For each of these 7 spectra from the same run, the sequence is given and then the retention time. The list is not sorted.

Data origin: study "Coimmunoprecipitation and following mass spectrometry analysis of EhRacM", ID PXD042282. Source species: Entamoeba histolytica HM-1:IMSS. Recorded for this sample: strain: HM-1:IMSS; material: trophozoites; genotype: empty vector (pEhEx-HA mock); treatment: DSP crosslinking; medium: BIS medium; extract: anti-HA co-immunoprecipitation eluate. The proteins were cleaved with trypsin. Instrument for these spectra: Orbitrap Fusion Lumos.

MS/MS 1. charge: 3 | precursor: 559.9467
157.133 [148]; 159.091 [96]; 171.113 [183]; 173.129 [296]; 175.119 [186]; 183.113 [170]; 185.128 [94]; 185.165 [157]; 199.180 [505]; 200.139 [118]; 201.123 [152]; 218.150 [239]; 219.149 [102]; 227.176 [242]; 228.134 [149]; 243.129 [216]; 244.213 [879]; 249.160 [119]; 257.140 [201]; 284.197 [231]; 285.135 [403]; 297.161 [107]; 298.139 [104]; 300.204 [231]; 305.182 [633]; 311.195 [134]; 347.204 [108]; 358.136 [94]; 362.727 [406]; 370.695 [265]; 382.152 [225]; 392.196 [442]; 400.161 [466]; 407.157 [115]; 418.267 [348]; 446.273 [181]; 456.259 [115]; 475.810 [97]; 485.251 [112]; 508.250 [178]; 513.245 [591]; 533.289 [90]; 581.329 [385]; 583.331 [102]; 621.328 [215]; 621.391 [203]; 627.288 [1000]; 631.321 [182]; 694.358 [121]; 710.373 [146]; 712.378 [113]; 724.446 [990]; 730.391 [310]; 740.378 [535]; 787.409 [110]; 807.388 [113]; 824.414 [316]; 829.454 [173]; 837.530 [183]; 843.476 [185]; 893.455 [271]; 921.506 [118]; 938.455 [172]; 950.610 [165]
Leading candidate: HFDINLNNEYLSAK, probability 0.99
Labelled peaks:
157.133 [148] ?; 159.091 [96] ?; 171.113 [183] ?; 173.129 [296] ?; 175.119 [186] ?; 183.113 [170] ?; 185.128 [94] ?; 185.165 [157] ?; 199.180 [505] ?; 200.139 [118] y2-H2O; 201.123 [152] y2-NH3; 218.150 [239] y2; 219.149 [102] ?; 227.176 [242] ?; 228.134 [149] ?; 243.129 [216] ?; 244.213 [879] ?; 249.160 [119] ?; 257.140 [201] a2; 284.197 [231] ?; 285.135 [403] b2; 297.161 [107] ?; 298.139 [104] ?; 300.204 [231] ?; 305.182 [633] y3; 311.195 [134] ?; 347.204 [108] ?; 358.136 [94] int NNE; 362.727 [406] ?; 370.695 [265] ?; 382.152 [225] b3-H2O; 392.196 [442] ?; 400.161 [466] b3; 407.157 [115] int NEY; 418.267 [348] y4; 446.273 [181] ?; 456.259 [115] ?; 475.810 [97] ?; 485.251 [112] a4; 508.250 [178] ?; 513.245 [591] b4; 533.289 [90] ?; 581.329 [385] y5; 583.331 [102] ?; 621.328 [215] ?; 621.391 [203] ?; 627.288 [1000] b5; 631.321 [182] y11-NH3²⁺; 694.358 [121] ?; 710.373 [146] y6; 712.378 [113] a6; 724.446 [990] ?; 730.391 [310] ?; 740.378 [535] b6; 787.409 [110] ?; 807.388 [113] y7-NH3; 824.414 [316] y7; 829.454 [173] ?; 837.530 [183] ?; 843.476 [185] ?; 893.455 [271] ?; 921.506 [118] ?; 938.455 [172] y8; 950.610 [165] ?
tR = 62.4 min

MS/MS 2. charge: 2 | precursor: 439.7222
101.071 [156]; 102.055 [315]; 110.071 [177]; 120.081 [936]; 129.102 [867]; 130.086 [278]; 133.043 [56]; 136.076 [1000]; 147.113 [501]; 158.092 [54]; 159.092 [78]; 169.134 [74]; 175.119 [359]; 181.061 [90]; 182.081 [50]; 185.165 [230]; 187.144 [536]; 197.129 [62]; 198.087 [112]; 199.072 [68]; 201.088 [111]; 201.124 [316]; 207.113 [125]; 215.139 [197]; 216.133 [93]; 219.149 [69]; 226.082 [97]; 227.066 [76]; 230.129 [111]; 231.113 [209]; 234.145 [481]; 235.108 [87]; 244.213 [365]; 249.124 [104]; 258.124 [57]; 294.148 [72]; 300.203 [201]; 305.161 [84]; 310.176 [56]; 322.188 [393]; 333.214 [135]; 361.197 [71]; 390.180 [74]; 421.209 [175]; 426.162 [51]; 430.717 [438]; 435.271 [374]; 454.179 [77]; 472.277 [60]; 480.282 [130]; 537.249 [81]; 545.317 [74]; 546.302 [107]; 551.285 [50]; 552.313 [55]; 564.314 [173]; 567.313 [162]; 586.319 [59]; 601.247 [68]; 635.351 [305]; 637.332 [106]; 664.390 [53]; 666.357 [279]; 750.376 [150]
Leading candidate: QDAEIFR, probability 0.99
Labelled peaks:
101.071 [156] a1; 102.055 [315] immonium E; 110.071 [177] ?; 120.081 [936] immonium F; 129.102 [867] ?; 130.086 [278] ?; 133.043 [56] ?; 136.076 [1000] ?; 147.113 [501] ?; 158.092 [54] y1-NH3; 159.092 [78] ?; 169.134 [74] ?; 175.119 [359] y1; 181.061 [90] ?; 182.081 [50] ?; 185.165 [230] ?; 187.144 [536] ?; 197.129 [62] ?; 198.087 [112] ?; 199.072 [68] ?; 201.088 [111] ?; 201.124 [316] ?; 207.113 [125] ?; 215.139 [197] ?; 216.133 [93] ?; 219.149 [69] ?; 226.082 [97] b2-H2O; 227.066 [76] b2-NH3; 230.129 [111] ?; 231.113 [209] ?; 234.145 [481] ?; 235.108 [87] ?; 244.213 [365] ?; 249.124 [104] ?; 258.124 [57] ?; 294.148 [72] ?; 300.203 [201] ?; 305.161 [84] y2-NH3; 310.176 [56] ?; 322.188 [393] y2; 333.214 [135] ?; 361.197 [71] ?; 390.180 [74] ?; 421.209 [175] ?; 426.162 [51] b4-H2O; 430.717 [438] parent-H2O²⁺; 435.271 [374] y3; 454.179 [77] ?; 472.277 [60] ?; 480.282 [130] ?; 537.249 [81] ?; 545.317 [74] ?; 546.302 [107] y4-H2O; 551.285 [50] ?; 552.313 [55] ?; 564.314 [173] y4; 567.313 [162] ?; 586.319 [59] ?; 601.247 [68] ?; 635.351 [305] y5; 637.332 [106] ?; 664.390 [53] ?; 666.357 [279] ?; 750.376 [150] y6
Further peaks fit a co-eluting peptide: TIKENYSFVSK (3+, m/z 439.23): 147.113 y1, 215.139 b2, 234.145 y2, 333.214 y3, 472.277 b4, 480.282 y4, 567.313 y5, 586.319 b5
tR = 41.2 min

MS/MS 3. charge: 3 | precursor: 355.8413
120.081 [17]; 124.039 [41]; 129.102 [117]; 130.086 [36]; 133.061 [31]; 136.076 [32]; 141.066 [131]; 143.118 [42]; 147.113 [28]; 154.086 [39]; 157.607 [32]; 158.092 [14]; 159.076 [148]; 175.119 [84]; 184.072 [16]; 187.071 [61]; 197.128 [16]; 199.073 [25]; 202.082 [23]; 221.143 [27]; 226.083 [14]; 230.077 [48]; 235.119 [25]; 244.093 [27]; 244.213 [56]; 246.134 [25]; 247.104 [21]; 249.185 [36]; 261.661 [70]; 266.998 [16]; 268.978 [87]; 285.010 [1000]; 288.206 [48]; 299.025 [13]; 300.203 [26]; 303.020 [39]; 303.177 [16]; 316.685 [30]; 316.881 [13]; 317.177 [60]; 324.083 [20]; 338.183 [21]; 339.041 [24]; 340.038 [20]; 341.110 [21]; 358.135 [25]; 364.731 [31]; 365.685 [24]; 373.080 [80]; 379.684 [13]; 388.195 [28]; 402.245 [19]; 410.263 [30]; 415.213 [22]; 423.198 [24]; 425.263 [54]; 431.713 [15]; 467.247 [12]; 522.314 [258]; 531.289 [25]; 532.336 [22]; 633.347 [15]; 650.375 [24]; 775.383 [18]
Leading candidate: GENDQPHLR, probability 0.99
Labelled peaks:
120.081 [17] ?; 124.039 [41] ?; 129.102 [117] ?; 130.086 [36] ?; 133.061 [31] ?; 136.076 [32] ?; 141.066 [131] ?; 143.118 [42] ?; 147.113 [28] ?; 154.086 [39] ?; 157.607 [32] ?; 158.092 [14] y1-NH3; 159.076 [148] a2; 175.119 [84] y1; 184.072 [16] ?; 187.071 [61] b2; 197.128 [16] ?; 199.073 [25] ?; 202.082 [23] ?; 221.143 [27] ?; 226.083 [14] ?; 230.077 [48] ?; 235.119 [25] ?; 244.093 [27] ?; 244.213 [56] ?; 246.134 [25] ?; 247.104 [21] ?; 249.185 [36] ?; 261.661 [70] y4²⁺; 266.998 [16] ?; 268.978 [87] ?; 285.010 [1000] ?; 288.206 [48] y2; 299.025 [13] ?; 300.203 [26] ?; 303.020 [39] ?; 303.177 [16] ?; 316.685 [30] ?; 316.881 [13] ?; 317.177 [60] y5-NH3²⁺; 324.083 [20] ?; 338.183 [21] ?; 339.041 [24] ?; 340.038 [20] ?; 341.110 [21] ?; 358.135 [25] int NDQ; 364.731 [31] ?; 365.685 [24] ?; 373.080 [80] ?; 379.684 [13] ?; 388.195 [28] ?; 402.245 [19] ?; 410.263 [30] ?; 415.213 [22] ?; 423.198 [24] ?; 425.263 [54] y3; 431.713 [15] y7-NH3²⁺; 467.247 [12] ?; 522.314 [258] y4; 531.289 [25] ?; 532.336 [22] ?; 633.347 [15] y5-NH3; 650.375 [24] y5; 775.383 [18] ?
tR = 21.7 min

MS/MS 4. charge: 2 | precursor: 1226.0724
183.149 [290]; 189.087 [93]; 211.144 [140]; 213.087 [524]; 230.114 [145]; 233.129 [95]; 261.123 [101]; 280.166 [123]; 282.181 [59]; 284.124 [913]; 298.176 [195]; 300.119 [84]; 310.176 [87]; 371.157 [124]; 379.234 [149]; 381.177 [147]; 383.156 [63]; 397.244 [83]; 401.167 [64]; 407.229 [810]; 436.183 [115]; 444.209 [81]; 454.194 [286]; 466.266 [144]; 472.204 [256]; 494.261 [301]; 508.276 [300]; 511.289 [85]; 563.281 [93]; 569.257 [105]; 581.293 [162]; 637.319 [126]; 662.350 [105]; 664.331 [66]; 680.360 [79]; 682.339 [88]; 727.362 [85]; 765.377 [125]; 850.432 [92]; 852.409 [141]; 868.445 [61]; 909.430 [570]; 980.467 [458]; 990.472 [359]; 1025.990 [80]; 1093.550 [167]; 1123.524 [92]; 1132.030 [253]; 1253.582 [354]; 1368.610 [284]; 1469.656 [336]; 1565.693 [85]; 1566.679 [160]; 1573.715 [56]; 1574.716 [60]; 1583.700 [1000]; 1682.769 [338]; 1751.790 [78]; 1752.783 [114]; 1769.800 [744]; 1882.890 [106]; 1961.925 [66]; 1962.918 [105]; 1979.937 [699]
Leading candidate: TSPDAPISVNTDC(cam)LAGSQETPYK, probability 0.99
Labelled peaks:
183.149 [290] int PI-CO; 189.087 [93] b2; 211.144 [140] int PI; 213.087 [524] int PD; 230.114 [145] ?; 233.129 [95] int PY-CO; 261.123 [101] int PY; 280.166 [123] int PIS-H2O; 282.181 [59] int API; 284.124 [913] int PDA; 298.176 [195] int PIS; 300.119 [84] int SPD; 310.176 [87] y2; 371.157 [124] int SPDA; 379.234 [149] ?; 381.177 [147] int PDAP; 383.156 [63] b4-H2O; 397.244 [83] int PISV; 401.167 [64] b4; 407.229 [810] y3; 436.183 [115] ?; 444.209 [81] a5; 454.194 [286] b5-H2O; 466.266 [144] ?; 472.204 [256] b5; 494.261 [301] int PDAPI; 508.276 [300] y4; 511.289 [85] int PISVN; 563.281 [93] ?; 569.257 [105] b6; 581.293 [162] int PDAPIS; 637.319 [126] y5; 662.350 [105] ?; 664.331 [66] b7-H2O; 680.360 [79] ?; 682.339 [88] b7; 727.362 [85] ?; 765.377 [125] y6; 850.432 [92] b9-H2O; 852.409 [141] y7; 868.445 [61] b9; 909.430 [570] y8; 980.467 [458] y9; 990.472 [359] y18²⁺; 1025.990 [80] y19²⁺; 1093.550 [167] y10; 1123.524 [92] y21-NH3²⁺; 1132.030 [253] y21²⁺; 1253.582 [354] y11; 1368.610 [284] y12; 1469.656 [336] y13; 1565.693 [85] y14-H2O; 1566.679 [160] y14-NH3; 1573.715 [56] ?; 1574.716 [60] ?; 1583.700 [1000] y14; 1682.769 [338] y15; 1751.790 [78] y16-H2O; 1752.783 [114] y16-NH3; 1769.800 [744] y16; 1882.890 [106] y17; 1961.925 [66] y18-H2O; 1962.918 [105] y18-NH3; 1979.937 [699] y18
tR = 59.4 min

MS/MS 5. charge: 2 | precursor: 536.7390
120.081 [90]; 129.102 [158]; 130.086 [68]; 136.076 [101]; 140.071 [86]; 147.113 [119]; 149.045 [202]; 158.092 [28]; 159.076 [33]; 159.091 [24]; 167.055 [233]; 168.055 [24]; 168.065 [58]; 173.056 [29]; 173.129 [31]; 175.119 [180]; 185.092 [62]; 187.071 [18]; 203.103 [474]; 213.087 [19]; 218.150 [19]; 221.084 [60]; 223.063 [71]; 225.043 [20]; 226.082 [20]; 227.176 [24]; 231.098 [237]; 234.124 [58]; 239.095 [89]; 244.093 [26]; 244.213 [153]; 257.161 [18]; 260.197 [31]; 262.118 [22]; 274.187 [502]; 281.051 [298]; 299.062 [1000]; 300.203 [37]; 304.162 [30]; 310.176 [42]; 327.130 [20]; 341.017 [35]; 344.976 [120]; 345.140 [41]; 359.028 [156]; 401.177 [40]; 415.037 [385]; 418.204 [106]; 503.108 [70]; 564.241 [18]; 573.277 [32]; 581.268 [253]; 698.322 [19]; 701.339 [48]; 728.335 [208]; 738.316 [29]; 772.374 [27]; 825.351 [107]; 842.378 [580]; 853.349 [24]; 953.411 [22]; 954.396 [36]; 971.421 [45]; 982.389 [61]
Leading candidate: TENFYNER, probability 0.99
Labelled peaks:
120.081 [90] immonium F; 129.102 [158] ?; 130.086 [68] ?; 136.076 [101] immonium Y; 140.071 [86] ?; 147.113 [119] ?; 149.045 [202] ?; 158.092 [28] y1-NH3; 159.076 [33] ?; 159.091 [24] ?; 167.055 [233] ?; 168.055 [24] ?; 168.065 [58] ?; 173.056 [29] ?; 173.129 [31] ?; 175.119 [180] y1; 185.092 [62] ?; 187.071 [18] ?; 203.103 [474] a2; 213.087 [19] b2-H2O; 218.150 [19] ?; 221.084 [60] ?; 223.063 [71] ?; 225.043 [20] ?; 226.082 [20] ?; 227.176 [24] ?; 231.098 [237] b2; 234.124 [58] ?; 239.095 [89] ?; 244.093 [26] ?; 244.213 [153] ?; 257.161 [18] ?; 260.197 [31] ?; 262.118 [22] ?; 274.187 [502] ?; 281.051 [298] ?; 299.062 [1000] ?; 300.203 [37] ?; 304.162 [30] y2; 310.176 [42] ?; 327.130 [20] b3-H2O; 341.017 [35] ?; 344.976 [120] ?; 345.140 [41] b3; 359.028 [156] ?; 401.177 [40] y3-NH3; 415.037 [385] ?; 418.204 [106] y3; 503.108 [70] ?; 564.241 [18] y4-NH3; 573.277 [32] ?; 581.268 [253] y4; 698.322 [19] ?; 701.339 [48] ?; 728.335 [208] y5; 738.316 [29] ?; 772.374 [27] ?; 825.351 [107] y6-NH3; 842.378 [580] y6; 853.349 [24] ?; 953.411 [22] y7-H2O; 954.396 [36] y7-NH3; 971.421 [45] y7; 982.389 [61] ?
tR = 36.3 min

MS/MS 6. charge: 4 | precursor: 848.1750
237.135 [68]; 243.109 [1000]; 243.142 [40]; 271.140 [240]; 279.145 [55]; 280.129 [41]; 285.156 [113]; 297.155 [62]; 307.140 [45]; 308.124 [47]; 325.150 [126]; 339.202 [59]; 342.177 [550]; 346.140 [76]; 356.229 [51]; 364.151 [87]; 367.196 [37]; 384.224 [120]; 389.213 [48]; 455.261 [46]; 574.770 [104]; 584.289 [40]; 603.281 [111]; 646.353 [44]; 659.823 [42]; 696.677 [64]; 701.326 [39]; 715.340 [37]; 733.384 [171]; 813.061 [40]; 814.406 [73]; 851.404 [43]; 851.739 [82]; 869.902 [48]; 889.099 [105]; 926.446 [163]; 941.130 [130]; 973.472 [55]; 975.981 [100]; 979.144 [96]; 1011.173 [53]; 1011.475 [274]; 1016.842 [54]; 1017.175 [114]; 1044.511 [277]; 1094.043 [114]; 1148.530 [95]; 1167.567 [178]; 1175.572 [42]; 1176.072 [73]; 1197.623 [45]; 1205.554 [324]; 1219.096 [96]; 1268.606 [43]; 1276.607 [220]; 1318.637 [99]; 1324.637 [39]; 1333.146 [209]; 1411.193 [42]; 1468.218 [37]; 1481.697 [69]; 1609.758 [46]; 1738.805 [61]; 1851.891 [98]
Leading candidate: NQVINGVIDSYVHVIEQYIGHYDSSAVVDR, probability 0.99
Labelled peaks:
237.135 [68] int VH; 243.109 [1000] b2; 243.142 [40] ?; 271.140 [240] int NGV; 279.145 [55] ?; 280.129 [41] ?; 285.156 [113] int ING; 297.155 [62] ?; 307.140 [45] ?; 308.124 [47] ?; 325.150 [126] b3-NH3; 339.202 [59] ?; 342.177 [550] b3; 346.140 [76] ?; 356.229 [51] ?; 364.151 [87] ?; 367.196 [37] y7²⁺; 384.224 [120] int VING; 389.213 [48] y3; 455.261 [46] b4; 574.770 [104] y10²⁺; 584.289 [40] ?; 603.281 [111] y11²⁺; 646.353 [44] y6; 659.823 [42] y12²⁺; 696.677 [64] y18³⁺; 701.326 [39] ?; 715.340 [37] ?; 733.384 [171] y7; 813.061 [40] y21³⁺; 814.406 [73] ?; 851.404 [43] y22³⁺; 851.739 [82] y22³⁺ M+1; 869.902 [48] y15²⁺; 889.099 [105] y23³⁺; 926.446 [163] y16²⁺; 941.130 [130] y25³⁺; 973.472 [55] ?; 975.981 [100] y17²⁺; 979.144 [96] y26³⁺; 1011.173 [53] ?; 1011.475 [274] y9; 1016.842 [54] y27³⁺; 1017.175 [114] y27³⁺ M+1; 1044.511 [277] y18²⁺; 1094.043 [114] y19²⁺; 1148.530 [95] y10; 1167.567 [178] ?; 1175.572 [42] y20²⁺; 1176.072 [73] y20²⁺ M+1; 1197.623 [45] ?; 1205.554 [324] y11; 1219.096 [96] y21²⁺; 1268.606 [43] ?; 1276.607 [220] y22²⁺; 1318.637 [99] y12; 1324.637 [39] y23-NH3²⁺; 1333.146 [209] y23²⁺; 1411.193 [42] y25²⁺; 1468.218 [37] y26²⁺; 1481.697 [69] y13; 1609.758 [46] y14; 1738.805 [61] y15; 1851.891 [98] y16
tR = 92.4 min

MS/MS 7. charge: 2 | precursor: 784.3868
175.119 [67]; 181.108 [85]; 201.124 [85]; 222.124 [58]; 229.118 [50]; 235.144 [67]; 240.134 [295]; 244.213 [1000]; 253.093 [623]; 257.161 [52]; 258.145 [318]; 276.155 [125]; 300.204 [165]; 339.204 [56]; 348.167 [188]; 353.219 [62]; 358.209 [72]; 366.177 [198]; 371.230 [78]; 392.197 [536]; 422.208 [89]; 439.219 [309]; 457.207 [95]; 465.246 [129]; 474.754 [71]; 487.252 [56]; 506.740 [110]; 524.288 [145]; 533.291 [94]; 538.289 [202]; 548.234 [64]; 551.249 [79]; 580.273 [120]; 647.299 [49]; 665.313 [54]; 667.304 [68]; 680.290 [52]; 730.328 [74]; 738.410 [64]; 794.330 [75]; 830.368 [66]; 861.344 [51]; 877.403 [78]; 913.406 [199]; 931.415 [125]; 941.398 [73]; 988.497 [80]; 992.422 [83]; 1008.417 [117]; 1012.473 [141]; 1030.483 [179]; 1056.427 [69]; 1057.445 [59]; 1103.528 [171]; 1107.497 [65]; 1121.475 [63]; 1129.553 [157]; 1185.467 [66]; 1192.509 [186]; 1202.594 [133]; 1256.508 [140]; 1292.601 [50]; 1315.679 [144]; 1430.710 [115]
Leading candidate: HDLVDSYTVVYEK, probability 0.99
Labelled peaks:
175.119 [67] ?; 181.108 [85] ?; 201.124 [85] int TV; 222.124 [58] ?; 229.118 [50] int DL; 235.144 [67] ?; 240.134 [295] ?; 244.213 [1000] ?; 253.093 [623] b2; 257.161 [52] ?; 258.145 [318] y2-H2O; 276.155 [125] y2; 300.204 [165] ?; 339.204 [56] ?; 348.167 [188] b3-H2O; 353.219 [62] ?; 358.209 [72] ?; 366.177 [198] b3; 371.230 [78] ?; 392.197 [536] ?; 422.208 [89] ?; 439.219 [309] y3; 457.207 [95] b8-H2O²⁺; 465.246 [129] b4; 474.754 [71] ?; 487.252 [56] ?; 506.740 [110] b9-H2O²⁺; 524.288 [145] ?; 533.291 [94] ?; 538.289 [202] y4; 548.234 [64] ?; 551.249 [79] ?; 580.273 [120] b5; 647.299 [49] ?; 665.313 [54] ?; 667.304 [68] b6; 680.290 [52] ?; 730.328 [74] ?; 738.410 [64] y6; 794.330 [75] ?; 830.368 [66] b7; 861.344 [51] ?; 877.403 [78] ?; 913.406 [199] b8-H2O; 931.415 [125] b8; 941.398 [73] ?; 988.497 [80] y8; 992.422 [83] ?; 1008.417 [117] ?; 1012.473 [141] b9-H2O; 1030.483 [179] b9; 1056.427 [69] ?; 1057.445 [59] ?; 1103.528 [171] y9; 1107.497 [65] ?; 1121.475 [63] ?; 1129.553 [157] b10; 1185.467 [66] ?; 1192.509 [186] ?; 1202.594 [133] y10; 1256.508 [140] ?; 1292.601 [50] ?; 1315.679 [144] y11; 1430.710 [115] y12
tR = 57.1 min